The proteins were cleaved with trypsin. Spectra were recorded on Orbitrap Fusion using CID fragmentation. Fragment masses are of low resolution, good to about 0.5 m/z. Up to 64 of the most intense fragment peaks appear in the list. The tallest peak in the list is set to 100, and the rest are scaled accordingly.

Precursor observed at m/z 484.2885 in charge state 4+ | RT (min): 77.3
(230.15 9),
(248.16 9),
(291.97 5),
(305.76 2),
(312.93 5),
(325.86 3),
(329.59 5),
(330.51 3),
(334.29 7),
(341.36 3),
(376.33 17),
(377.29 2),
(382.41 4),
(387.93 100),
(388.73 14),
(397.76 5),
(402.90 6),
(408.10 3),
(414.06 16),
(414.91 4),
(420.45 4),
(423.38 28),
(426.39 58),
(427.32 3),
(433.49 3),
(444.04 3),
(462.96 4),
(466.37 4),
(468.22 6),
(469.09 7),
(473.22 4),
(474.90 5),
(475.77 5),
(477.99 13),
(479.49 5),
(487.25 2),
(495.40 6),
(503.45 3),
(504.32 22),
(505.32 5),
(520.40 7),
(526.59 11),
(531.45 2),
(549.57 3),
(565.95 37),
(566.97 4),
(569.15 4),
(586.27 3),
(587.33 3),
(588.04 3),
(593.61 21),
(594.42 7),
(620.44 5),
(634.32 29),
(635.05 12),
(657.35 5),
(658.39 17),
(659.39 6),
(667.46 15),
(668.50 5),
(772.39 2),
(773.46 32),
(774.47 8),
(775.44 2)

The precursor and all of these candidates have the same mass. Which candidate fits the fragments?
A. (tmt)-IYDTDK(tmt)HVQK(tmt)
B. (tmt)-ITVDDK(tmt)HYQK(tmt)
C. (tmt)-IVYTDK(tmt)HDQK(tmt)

Option B.

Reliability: confident
Annotation:
| m/z | ion |
|---|---|
| 376.33 | y1 |
| 504.32 | y2 |
| 667.46 | y3 |
| 658.39 | b4 |
| 773.46 | b5 |
| 565.95 | b6 2+ |
| 634.32 | b7 2+ |
| 423.38 | b7 3+ |
| 477.99 | b8 3+ |
| 426.39 | y6 3+ or b2-H2O |
| 377.29 | y1 13C |
| 505.32 | y2 13C |
| 659.39 | b4 13C |
| 668.50 | y3 13C |
| 774.47 | b5 13C |